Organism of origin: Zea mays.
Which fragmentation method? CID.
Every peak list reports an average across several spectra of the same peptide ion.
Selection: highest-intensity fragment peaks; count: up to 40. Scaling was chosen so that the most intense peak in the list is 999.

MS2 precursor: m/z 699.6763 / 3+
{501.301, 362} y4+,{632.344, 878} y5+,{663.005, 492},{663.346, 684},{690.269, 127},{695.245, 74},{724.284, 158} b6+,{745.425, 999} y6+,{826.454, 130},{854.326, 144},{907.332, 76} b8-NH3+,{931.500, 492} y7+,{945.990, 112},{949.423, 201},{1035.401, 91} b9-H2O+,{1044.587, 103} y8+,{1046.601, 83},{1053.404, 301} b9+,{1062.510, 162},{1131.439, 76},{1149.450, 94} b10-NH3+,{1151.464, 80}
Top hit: LNMSYDEAELWIMNLVR
Reliability: very likely
PTMs: none
Molecular formula: C93H145N23O28S2
Explained intensity: 60%